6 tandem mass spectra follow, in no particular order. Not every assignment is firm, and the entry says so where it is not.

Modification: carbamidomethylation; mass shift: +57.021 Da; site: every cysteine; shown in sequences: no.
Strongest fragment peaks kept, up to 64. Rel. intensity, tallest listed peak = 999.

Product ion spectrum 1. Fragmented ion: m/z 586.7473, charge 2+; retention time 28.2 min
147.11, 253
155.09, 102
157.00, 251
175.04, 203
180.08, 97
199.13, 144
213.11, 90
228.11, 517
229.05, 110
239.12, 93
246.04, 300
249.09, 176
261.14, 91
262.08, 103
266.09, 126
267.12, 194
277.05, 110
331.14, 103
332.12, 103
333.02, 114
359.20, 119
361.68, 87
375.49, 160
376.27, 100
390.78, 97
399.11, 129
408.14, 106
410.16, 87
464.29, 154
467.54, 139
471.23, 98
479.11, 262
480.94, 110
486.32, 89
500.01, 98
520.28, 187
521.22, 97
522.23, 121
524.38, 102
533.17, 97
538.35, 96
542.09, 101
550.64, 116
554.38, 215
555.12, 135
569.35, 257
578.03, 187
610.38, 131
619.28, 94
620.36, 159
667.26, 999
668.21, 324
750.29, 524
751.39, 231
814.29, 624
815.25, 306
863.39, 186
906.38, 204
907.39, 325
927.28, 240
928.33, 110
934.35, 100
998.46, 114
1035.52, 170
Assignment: SSALM(ox)GMCGSR
Reliability: firm, 99%
Not ruled out: none in contention
Mass error: +1.4 ppm
Measured neutral mass: 1171.480 Da
Order taken from the database: G6-M7, C8-G9, S10-R11
Labelled peaks:
ion	m/z
a2	147.11
b2-H2O	157.00
b2 or y1	175.04
b3-H2O	228.11
b3	246.04
y2	262.08
a4	331.14
b4	359.20
y8^2+	464.29
y4	479.11
y6	667.26
y6 isotope	668.21
y7	814.29
y7 isotope	815.25
y8	927.28
y8 isotope	928.33
y9	998.46

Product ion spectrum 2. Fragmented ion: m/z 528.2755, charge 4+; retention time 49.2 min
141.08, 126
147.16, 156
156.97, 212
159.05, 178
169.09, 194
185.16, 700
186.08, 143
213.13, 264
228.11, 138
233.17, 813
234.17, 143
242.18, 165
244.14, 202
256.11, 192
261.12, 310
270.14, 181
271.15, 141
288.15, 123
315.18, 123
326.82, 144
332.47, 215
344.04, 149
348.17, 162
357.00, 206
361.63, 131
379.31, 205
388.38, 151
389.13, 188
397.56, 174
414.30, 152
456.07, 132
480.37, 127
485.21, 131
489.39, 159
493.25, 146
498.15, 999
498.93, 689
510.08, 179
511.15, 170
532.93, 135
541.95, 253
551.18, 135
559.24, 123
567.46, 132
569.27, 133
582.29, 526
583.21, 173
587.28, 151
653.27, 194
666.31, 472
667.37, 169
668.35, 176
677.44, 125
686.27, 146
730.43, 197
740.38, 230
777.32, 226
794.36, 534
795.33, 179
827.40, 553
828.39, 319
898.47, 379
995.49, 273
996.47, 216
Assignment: VLSASEVAALSSPASSAPHSGGK
Reliability: firm, 99%
Not ruled out: none in contention
Mass error: +1.3 ppm
Measured neutral mass: 2109.073 Da
Order taken from the database: V1-L2, S3-E6, V7-A8, A9-S11
Labelled peaks:
ion	m/z
y1	147.16
a2	185.16
b2	213.13
y3-NH3	244.14
y3	261.12
y4	348.17
y9^2+	414.30
y5	485.21
y11^2+	498.15
y12^2+	541.95
b6-H2O	569.27
y6	582.29
y6 isotope	583.21
b6	587.28
y7	653.27
b7-H2O or y15-H2O^2+	668.35
y15^2+	677.44
y8	740.38
y9	827.40
y10	898.47
y11	995.49
y11 isotope	996.47

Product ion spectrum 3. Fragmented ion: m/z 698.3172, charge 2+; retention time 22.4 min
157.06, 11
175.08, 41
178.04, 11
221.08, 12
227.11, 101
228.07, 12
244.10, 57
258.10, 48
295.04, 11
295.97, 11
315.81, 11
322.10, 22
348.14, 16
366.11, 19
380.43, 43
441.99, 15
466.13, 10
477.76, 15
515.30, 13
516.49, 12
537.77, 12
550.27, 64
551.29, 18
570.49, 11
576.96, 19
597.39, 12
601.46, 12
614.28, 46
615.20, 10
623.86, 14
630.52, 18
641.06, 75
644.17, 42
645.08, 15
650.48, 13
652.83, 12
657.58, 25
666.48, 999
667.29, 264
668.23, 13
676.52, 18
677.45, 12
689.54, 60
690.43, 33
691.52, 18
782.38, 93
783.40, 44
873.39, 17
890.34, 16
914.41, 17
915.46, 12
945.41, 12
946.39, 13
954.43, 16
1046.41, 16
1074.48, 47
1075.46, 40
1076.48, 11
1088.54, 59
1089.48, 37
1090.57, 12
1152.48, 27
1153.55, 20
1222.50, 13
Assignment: SRPTPQDYEM(ox)R
Reliability: firm, 99%
Not ruled out: none in contention
Mass error: -3.6 ppm
Measured neutral mass: 1394.620 Da
Order taken from the database: S1-R2, P3-D7, Y8-E9
Labelled peaks:
ion	m/z
y1	175.08
b2-NH3	227.11
b2	244.10
y2	322.10
y4	614.28
y4 isotope	615.20
b7	782.38
b7 isotope	783.40
b9	1074.48
b9 isotope	1075.46
y9	1152.48
y9 isotope	1153.55

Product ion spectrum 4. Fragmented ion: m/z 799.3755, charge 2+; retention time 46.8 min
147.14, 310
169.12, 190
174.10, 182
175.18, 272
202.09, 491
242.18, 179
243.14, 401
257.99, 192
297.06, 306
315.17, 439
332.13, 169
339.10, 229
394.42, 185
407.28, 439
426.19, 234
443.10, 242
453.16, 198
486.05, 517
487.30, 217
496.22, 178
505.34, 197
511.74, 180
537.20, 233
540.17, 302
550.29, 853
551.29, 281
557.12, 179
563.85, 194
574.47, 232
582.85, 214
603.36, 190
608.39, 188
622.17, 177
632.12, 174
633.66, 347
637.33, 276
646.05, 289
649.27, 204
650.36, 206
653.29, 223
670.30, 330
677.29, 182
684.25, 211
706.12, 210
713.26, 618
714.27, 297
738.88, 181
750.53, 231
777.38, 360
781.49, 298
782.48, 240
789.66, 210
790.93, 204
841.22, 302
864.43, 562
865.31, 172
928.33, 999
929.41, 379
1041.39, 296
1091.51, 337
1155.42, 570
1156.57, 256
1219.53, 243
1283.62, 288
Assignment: NSLQNLSQYPMM(ox)R
Reliability: tentative, 50%
Not ruled out: NSLQNLSQYPM(ox)MR [tentative, 45%]
Positional isomers that this scan does not fully resolve.
Measured neutral mass: 1596.736 Da
Labelled peaks (best match):
ion	m/z
a2	174.10
y1	175.18
b2	202.09
b3-H2O	297.06
b3	315.17
b4-NH3	426.19
b4	443.10
y3	453.16
b5-NH3	540.17
y4	550.29
y4 isotope	551.29
b5	557.12
b6-NH3	653.29
b6	670.30
y5	713.26
y5 isotope	714.27
y6	841.22
y7	928.33
y7 isotope	929.41
y8	1041.39
y9	1155.42
y9 isotope	1156.57
y10	1283.62

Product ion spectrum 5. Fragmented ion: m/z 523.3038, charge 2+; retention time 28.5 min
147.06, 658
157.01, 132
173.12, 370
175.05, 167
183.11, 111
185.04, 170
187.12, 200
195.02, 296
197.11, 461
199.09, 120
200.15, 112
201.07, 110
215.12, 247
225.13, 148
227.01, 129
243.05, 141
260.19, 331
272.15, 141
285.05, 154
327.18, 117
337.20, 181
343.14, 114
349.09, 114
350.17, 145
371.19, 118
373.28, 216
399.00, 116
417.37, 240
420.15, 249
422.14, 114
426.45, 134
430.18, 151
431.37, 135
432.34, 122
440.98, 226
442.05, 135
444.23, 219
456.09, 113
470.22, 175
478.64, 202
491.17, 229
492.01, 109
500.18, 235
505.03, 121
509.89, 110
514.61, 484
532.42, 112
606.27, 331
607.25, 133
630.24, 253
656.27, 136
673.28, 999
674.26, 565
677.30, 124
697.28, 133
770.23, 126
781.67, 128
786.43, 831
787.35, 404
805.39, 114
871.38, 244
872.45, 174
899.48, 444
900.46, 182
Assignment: RSVSQDLIK
Reliability: firm, 99%
Not ruled out: none in contention
Mass error: +0.3 ppm
Measured neutral mass: 1044.593 Da
Order taken from the database: R1-V3, Q5-D6
Labelled peaks:
ion	m/z
y1	147.06
b2-NH3	227.01
y2	260.19
b3	343.14
y3	373.28
b4	430.18
precursor-H2O^2+	514.61
b6-NH3	656.27
b6	673.28
b6 isotope	674.26
b7	786.43
b7 isotope	787.35
b8	899.48
b8 isotope	900.46

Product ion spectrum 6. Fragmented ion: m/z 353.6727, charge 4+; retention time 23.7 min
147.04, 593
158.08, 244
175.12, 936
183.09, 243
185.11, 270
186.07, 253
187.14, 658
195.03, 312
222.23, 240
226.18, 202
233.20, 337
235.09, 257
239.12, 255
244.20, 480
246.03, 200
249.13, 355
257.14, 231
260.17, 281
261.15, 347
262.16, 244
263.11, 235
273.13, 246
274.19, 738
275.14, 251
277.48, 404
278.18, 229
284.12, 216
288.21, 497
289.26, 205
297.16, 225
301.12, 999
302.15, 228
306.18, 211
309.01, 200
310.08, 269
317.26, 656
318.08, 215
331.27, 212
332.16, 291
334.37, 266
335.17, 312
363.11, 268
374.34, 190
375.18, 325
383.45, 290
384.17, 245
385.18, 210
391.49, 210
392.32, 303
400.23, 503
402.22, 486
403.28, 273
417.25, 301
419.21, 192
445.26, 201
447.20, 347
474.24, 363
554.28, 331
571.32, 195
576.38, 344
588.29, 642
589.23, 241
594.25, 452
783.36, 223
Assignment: TLCFPCGGGLTTK
Reliability: firm, 99%
Not ruled out: none in contention
Mass error: -1.3 ppm
Measured neutral mass: 1410.662 Da
Order taken from the database: T1-C3, F4-C6, G9-T12
Labelled peaks:
ion	m/z
y1	147.04
a2	187.14
y5^2+	260.17
y7^2+	317.26
y3-H2O	331.27
y3-NH3	332.16
b3	375.18
b8^2+	447.20
y6	576.38

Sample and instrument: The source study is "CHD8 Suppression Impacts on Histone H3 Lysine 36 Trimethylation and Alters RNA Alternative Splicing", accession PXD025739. Source species: Homo sapiens. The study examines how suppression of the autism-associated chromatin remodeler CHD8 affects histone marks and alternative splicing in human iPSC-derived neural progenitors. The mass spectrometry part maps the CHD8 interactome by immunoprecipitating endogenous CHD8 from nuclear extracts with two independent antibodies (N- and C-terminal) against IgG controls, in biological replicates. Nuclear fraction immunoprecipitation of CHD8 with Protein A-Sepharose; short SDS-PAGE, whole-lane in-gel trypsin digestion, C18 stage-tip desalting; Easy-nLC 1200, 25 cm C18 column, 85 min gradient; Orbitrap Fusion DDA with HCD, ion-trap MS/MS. Sample conditions: strain: iPSC-derived neural progenitor line GM8330-8; material: nuclear fraction; treatment: CHD8 immunoprecipitation (antibody NB100-60417, N-terminal); extract: co-immunoprecipitate, in-gel trypsin digest. Proteolysis: trypsin. Instrument = Orbitrap Fusion; fragmentation = HCD. The fragment scans are low resolution (about ±0.5 m/z).